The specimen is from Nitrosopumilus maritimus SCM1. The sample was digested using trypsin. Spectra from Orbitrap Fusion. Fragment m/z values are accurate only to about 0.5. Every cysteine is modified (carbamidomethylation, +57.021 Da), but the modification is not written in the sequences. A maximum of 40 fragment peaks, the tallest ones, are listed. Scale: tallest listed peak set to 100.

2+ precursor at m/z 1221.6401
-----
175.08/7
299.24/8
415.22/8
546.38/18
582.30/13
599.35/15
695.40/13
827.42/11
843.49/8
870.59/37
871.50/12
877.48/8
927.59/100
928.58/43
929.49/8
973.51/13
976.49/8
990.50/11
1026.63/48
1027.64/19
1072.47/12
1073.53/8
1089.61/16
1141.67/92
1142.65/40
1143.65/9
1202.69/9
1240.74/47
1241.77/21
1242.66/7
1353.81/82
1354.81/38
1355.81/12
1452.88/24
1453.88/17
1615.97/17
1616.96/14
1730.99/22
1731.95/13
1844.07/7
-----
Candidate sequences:
#1 IANANDIDYVLVDVGPNLGSLNR | 0.99
Modified residues: none
Chemical formula: C106H172N30O36
Mass error: +4.3 ppm
Intensity explained: 93%
Bonds covered: 13 of 22
From protein: Cobyrinic acid ac-diamide synthase (Nmar_1214, A9A5V5)
Species: Nitrosopumilus maritimus
Order not fixed by the main ion series: I1-N3, A4-D6, P16-L18, G19-N22
Fragment matches:
y_1	175.08
y_5	546.38
y_8	870.59
y_9	927.59
y_10	1026.63
y_11	1141.67
y_12	1240.74
y_13	1353.81
y_14	1452.88
y_15	1615.97
y_16	1730.99
y_17	1844.07
b_3	299.24
b_6	599.35
b_8	827.42
b_9	990.50
b_10	1089.61
b_11	1202.69
b_6-NH3	582.30
b_7-NH3	695.40
b_9-NH3	973.51
b_10-NH3	1072.47
y_8+i	871.50
y_9+i	928.58
y_10+i	1027.64
b_10-NH3+i	1073.53
y_11+i	1142.65
y_12+i	1241.77
y_13+i	1354.81
y_14+i	1453.88
y_15+i	1616.96
y_16+i	1731.95